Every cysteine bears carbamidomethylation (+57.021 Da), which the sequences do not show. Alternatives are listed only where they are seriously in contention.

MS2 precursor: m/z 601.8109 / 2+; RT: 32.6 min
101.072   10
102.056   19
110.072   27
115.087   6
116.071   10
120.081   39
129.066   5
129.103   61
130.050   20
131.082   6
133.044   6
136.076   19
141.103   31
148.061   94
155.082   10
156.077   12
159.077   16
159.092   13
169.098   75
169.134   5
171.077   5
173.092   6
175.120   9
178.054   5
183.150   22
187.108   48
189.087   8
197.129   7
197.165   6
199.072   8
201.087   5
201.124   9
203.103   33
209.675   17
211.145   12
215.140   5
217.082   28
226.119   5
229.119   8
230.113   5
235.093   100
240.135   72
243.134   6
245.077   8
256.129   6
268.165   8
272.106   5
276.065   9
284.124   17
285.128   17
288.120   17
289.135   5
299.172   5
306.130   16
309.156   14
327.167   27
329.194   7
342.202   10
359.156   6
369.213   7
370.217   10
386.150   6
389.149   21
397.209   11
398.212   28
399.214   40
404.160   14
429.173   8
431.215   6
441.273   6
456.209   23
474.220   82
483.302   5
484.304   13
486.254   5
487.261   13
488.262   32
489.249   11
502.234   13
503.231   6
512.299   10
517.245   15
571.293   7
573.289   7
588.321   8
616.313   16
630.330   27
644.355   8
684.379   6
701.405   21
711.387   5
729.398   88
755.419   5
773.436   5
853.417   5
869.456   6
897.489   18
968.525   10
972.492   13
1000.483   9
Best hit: KCDILVPAASE [99%]
Elemental formula: C51H87N13O18S | Precursor error: +5.0 ppm | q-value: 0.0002 | Order taken from the database: K1-C2, P7-A8
Matched peaks:
- imm(E), 102.056
- y1-H2O, 130.050
- imm(C(cam)), 133.044
- y1, 148.061
- y2-H2O, 217.082
- int(AAS), 230.113
- y2, 235.093
- int(PAA), 240.135
- int(VPA), 268.165
- b2-NH3, 272.106
- y3-H2O, 288.120
- b2, 289.135
- y3, 306.130
- int(PAAS), 327.167
- int(DIL), 342.202
- y4-H2O, 359.156
- b3-H2O, 386.150
- int(CDI), 389.149
- b3, 404.160
- int(DILV), 441.273
- y5-H2O, 456.209
- y5, 474.220
- a4, 489.249
- int(CDIL), 502.234
- b4, 517.245
- y6, 573.289
- b5, 630.330
- a6, 701.405
- b6-H2O, 711.387
- b6, 729.398
- b8, 897.489
- b9, 968.525

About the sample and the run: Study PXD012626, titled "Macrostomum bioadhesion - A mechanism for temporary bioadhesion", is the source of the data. Sample from Macrostomum lignano. Experimental condition: strain: DV1; material: tail tissue; extract: deglycosylated. Protease for the digest: Lys-N. Spectra were acquired by HCD fragmentation; the instrument was Q Exactive.